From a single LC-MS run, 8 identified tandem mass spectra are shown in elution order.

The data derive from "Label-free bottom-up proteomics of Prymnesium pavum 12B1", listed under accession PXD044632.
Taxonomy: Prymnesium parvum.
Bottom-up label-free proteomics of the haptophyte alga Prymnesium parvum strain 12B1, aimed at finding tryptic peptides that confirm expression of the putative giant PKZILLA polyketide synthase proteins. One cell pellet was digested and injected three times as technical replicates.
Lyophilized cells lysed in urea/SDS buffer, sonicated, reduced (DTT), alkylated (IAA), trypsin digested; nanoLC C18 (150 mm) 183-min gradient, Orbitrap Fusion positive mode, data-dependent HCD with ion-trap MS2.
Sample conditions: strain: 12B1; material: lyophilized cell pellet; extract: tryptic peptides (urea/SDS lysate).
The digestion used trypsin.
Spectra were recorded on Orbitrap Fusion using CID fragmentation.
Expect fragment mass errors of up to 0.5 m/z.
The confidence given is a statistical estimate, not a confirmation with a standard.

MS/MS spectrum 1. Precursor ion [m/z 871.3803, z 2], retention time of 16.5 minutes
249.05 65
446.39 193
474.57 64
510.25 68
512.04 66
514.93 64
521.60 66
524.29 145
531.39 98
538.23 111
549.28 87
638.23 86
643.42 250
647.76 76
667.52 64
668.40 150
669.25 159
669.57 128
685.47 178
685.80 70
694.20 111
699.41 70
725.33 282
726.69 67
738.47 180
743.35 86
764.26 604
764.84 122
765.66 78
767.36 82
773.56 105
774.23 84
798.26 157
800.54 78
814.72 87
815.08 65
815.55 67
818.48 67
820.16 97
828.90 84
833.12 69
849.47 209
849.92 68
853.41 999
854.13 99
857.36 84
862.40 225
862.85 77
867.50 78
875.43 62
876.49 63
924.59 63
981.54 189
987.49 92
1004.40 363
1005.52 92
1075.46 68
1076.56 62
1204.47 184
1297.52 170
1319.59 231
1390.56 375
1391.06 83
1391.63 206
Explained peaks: 446.39 [y6]; 818.48 [y10]; 875.43 [y11 +G]; 1004.40 [y12 +E]; 1075.46 [y13 +A]; 1204.47 [y14 +E]; 1319.59 [y15 +D]; 1390.56 [y16 +A]; 764.26 [y17^2 +H]; 815.08 [y18^2 +T]; 538.23 [b5]; 667.52 [b6 +E]; 738.47 [b7 +A]; 867.50 [b8 +E]; 924.59 [b9 +G]; 981.54 [b10 +G]; 743.35 [y9-H2O]; 800.54 [y10-H2O]; 857.36 [y11-H2O]; 987.49 [y12-NH3]; 849.47 [b8-H2O]; 510.25 [a5]; 862.40 [precursor-H2O^2]; 1005.52 [y12 13C]
Top hit: LTHADEAEGGGEEAGGGGK (firm)
Calculated monoisotopic mass: 1740.7551 Da; Matched intensity: 43%; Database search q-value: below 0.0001; Observed mass: 1740.746 Da; Residues whose order the peaks leave open: G11-E13, A14-K19

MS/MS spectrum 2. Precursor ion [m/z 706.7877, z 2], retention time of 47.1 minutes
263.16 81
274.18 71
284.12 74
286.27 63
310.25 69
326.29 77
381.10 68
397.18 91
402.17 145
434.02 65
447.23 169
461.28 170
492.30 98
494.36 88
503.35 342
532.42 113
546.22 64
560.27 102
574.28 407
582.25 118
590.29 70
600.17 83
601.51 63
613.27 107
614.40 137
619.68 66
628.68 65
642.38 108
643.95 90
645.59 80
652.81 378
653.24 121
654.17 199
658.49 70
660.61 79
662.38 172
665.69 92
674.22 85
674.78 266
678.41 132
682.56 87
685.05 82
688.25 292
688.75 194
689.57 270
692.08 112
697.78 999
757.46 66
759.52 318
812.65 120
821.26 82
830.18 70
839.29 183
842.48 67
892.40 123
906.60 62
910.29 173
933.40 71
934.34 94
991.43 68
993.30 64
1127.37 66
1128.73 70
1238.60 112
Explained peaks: 274.18 [y2 +VR]; 402.17 [y3 +Q]; 503.35 [y4 +T]; 574.28 [y5 +A]; 759.52 [y8 +GGA]; 906.60 [y9 +M(+15.99)]; 263.16 [b2 +M(+15.99)D]; 654.17 [b5 +DEM(+15.99)]; 839.29 [b8 +GGA]; 910.29 [b9 +A]; 1238.60 [b12 +TQV]; 821.26 [b8-H2O]; 892.40 [b9-H2O]; 993.30 [b10-H2O]; 697.78 [precursor-H2O^2]
Top hit: M(+15.99)DDEM(+15.99)GGAATQVR (firm)
Calculated monoisotopic mass: 1411.5708 Da; Matched intensity: 38%; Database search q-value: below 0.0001; Observed mass: 1411.561 Da; Residues whose order the peaks leave open: M1-D2, D3-E4, G6-A8

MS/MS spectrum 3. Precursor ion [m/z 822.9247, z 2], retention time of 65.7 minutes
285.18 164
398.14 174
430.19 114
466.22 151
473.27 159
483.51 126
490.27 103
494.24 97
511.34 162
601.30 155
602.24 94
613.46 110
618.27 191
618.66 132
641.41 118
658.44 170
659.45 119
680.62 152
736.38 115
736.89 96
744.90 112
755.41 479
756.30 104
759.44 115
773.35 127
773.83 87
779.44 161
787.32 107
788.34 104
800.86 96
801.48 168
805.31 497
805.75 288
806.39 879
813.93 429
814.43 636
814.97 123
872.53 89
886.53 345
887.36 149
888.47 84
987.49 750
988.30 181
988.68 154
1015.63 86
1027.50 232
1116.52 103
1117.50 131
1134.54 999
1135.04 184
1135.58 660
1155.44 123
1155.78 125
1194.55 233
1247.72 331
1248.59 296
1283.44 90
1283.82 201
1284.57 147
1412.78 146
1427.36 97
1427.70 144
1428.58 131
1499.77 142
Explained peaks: 490.27 [y5]; 618.27 [y6 +Q]; 755.41 [y7 +H]; 886.53 [y8 +M]; 987.49 [y9 +T]; 1134.54 [y10 +F]; 1247.72 [y11 +L]; 744.90 [y13^2 +QL]; 773.35 [y14^2 +G]; 285.18 [b3 +VGQ]; 398.14 [b4 +L]; 511.34 [b5 +L]; 658.44 [b6 +F]; 759.44 [b7 +T]; 1027.50 [b9 +MH]; 1283.82 [b11 +QQ]; 473.27 [y5-NH3]; 601.30 [y6-NH3]; 1116.52 [y10-H2O]; 1117.50 [y10-NH3]; 641.41 [b6-NH3]; 872.53 [b8-H2O]; 494.24 [b5-NH3 or y9^2]; 813.93 [precursor-H2O^2]; 756.30 [y7 13C]; 887.36 [y8 13C]; 988.30 [y9 13C]; 1248.59 [y11 13C]
Top hit: VGQLLFTMHQQGASK (firm)
Calculated monoisotopic mass: 1643.8454 Da; Matched intensity: 49%; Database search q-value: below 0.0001; Observed mass: 1643.835 Da; Residues whose order the peaks leave open: G12-K15

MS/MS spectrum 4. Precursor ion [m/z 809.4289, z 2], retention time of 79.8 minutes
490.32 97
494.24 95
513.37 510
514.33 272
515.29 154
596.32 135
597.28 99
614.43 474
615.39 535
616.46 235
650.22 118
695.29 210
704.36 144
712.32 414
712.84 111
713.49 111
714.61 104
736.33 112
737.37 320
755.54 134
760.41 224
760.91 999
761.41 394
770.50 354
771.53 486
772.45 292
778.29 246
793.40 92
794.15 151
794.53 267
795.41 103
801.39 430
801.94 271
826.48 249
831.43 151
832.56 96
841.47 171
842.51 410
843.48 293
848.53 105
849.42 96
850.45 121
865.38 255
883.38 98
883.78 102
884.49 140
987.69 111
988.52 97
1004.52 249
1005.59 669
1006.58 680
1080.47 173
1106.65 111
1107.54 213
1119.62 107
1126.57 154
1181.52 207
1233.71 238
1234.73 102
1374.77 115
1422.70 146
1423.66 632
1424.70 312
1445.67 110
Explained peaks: 513.37 [y5]; 614.43 [y6 +T]; 713.49 [y7 +V]; 770.50 [y8 +G]; 841.47 [y9 +A]; 848.53 [b9]; 596.32 [b7-H2O]; 1004.52 [b11 or y10]
Top hit: TEGVGGLYAGVTPAVAR (good)
Calculated monoisotopic mass: 1616.8522 Da; Matched intensity: 14%; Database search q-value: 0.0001; Observed mass: 1616.843 Da; Residues whose order the peaks leave open: T1-Y8, P13-R17

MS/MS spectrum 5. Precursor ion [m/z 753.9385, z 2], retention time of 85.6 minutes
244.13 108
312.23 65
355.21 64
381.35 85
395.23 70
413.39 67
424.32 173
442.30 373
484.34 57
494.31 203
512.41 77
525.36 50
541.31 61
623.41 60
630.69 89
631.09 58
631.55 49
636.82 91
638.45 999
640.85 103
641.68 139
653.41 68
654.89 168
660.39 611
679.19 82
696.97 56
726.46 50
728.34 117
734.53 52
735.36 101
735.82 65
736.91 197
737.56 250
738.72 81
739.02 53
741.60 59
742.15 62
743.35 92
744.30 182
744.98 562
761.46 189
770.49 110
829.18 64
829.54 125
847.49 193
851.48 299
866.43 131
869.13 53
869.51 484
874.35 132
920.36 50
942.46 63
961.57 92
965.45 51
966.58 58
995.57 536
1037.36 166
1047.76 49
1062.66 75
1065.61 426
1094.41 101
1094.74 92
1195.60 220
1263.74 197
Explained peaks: 244.13 [y2 +PK]; 442.30 [y4 +PT]; 541.31 [y5 +V]; 638.45 [y6 +P]; 737.56 [y7 +V]; 866.43 [y8 +E]; 995.57 [y9 +E]; 1094.74 [y10 +V]; 1195.60 [y11 +T]; 654.89 [y12^2 +L]; 312.23 [b3 +VVL]; 413.39 [b4 +T]; 512.41 [b5 +V]; 770.49 [b7 +EE]; 869.51 [b8 +V]; 966.58 [b9 +P]; 1065.61 [b10 +V]; 1263.74 [b12 +PT]; 424.32 [y4-H2O]; 395.23 [b4-H2O]; 494.31 [b5-H2O]; 623.41 [b6-H2O]; 851.48 [b8-H2O]; 1047.76 [b10-H2O]; 484.34 [a5]; 744.98 [precursor-H2O^2]; 738.72 [y7 13C]
Top hit: VVLTVEEVPVPTPK (firm)
Calculated monoisotopic mass: 1505.8705 Da; Matched intensity: 60%; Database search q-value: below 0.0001; Observed mass: 1505.862 Da; Residues whose order the peaks leave open: P11-T12, P13-K14

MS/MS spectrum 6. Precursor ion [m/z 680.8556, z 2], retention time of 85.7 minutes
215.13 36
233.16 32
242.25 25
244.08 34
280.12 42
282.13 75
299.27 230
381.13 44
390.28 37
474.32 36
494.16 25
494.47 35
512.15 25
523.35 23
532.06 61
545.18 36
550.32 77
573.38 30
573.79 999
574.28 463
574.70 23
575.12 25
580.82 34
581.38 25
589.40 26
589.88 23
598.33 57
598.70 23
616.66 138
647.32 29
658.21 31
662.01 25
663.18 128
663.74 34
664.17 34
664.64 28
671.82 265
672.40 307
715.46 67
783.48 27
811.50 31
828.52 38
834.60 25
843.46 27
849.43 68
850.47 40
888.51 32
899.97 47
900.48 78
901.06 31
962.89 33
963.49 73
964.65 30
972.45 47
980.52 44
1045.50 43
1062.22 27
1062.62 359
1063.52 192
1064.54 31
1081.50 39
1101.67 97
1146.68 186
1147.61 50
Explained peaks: 280.12 [y2 +NF]; 381.13 [y3 +T]; 494.47 [y4 +L]; 1062.62 [y9]; 616.66 [y11^2 +GI]; 299.27 [b3 +QGI]; 980.52 [b9]; 1081.50 [b10 +T]; 1045.50 [y9-NH3]; 282.13 [b3-NH3]; 849.43 [b8-H2O]; 963.49 [b9-NH3]; 671.82 [precursor-H2O^2]; 964.65 [b9-NH3 13C]
Top hit: QGIPEDKVLTNF (good) / TLPSLDALC(+57.02)ATAK (speculative)
Calculated monoisotopic mass: 1359.7034 Da; Matched intensity: 28%; Observed mass: 1359.697 Da; Residues whose order the peaks leave open: G2-I3, P4-V8, N11-F12

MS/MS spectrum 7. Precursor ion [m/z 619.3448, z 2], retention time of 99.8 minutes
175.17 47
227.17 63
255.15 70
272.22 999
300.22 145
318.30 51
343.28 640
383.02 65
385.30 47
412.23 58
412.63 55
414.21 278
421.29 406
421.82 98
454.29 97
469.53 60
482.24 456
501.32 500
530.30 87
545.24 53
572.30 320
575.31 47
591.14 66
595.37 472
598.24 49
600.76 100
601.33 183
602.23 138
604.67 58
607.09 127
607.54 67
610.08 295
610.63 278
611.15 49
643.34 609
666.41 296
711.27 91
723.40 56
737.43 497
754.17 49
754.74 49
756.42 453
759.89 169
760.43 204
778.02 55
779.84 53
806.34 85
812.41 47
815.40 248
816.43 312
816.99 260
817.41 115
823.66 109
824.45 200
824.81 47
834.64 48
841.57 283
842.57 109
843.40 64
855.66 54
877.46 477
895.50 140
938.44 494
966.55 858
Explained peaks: 175.17 [y1 +R]; 272.22 [y2 +P]; 343.28 [y3 +A]; 414.21 [y4 +A]; 501.32 [y5 +S]; 572.30 [y6 +A]; 643.34 [y7 +A]; 756.42 [y8 +I]; 855.66 [y9 +V]; 482.24 [b5]; 595.37 [b6 +I]; 666.41 [b7 +A]; 737.43 [b8 +A]; 824.45 [b9 +S]; 895.50 [b10 +A]; 966.55 [b11 +A]; 255.15 [y2-NH3]; 877.46 [b10-H2O]; 454.29 [a5]; 610.63 [precursor-H2O^2]
Top hit: (-17.03)-QLSAVIAASAAPR (firm)
Calculated monoisotopic mass: 1236.6826 Da; Matched intensity: 59%; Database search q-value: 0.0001; Observed mass: 1236.675 Da; Residues whose order the peaks leave open: Q1-A4

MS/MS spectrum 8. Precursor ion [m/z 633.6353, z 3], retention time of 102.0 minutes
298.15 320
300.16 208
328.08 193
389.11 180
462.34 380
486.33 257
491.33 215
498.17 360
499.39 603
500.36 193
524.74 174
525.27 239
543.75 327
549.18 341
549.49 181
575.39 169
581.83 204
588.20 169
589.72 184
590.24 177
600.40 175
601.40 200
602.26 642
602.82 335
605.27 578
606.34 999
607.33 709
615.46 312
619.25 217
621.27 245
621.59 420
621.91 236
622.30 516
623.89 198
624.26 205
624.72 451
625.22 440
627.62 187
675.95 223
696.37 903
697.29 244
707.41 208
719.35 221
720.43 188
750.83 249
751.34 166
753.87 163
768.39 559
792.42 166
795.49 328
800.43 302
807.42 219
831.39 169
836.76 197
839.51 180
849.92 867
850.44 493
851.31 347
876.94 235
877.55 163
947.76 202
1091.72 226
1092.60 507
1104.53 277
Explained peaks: 462.34 [y4]; 549.18 [y5 +S]; 696.37 [y6 +F]; 795.49 [y7 +V]; 601.40 [b5]; 831.39 [b7 +MV]; 1104.53 [b10 +GSE]; 602.26 [b11^2 +V]; 675.95 [b12^2 +F]; 719.35 [b13^2 +S]; 876.94 [b16^2 +SEV]; 486.33 [b4-H2O]; 543.75 [b10-H2O^2]; 753.87 [b14-H2O^2]; 697.29 [y6 13C]
Top hit: VPFC(+57.02)PMVGSEVFSSEVK (good)
Calculated monoisotopic mass: 1897.8954 Da; Matched intensity: 24%; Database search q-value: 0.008; Observed mass: 1897.884 Da; Residues whose order the peaks leave open: V1-P5, M6-V7, G8-E10, S14-V16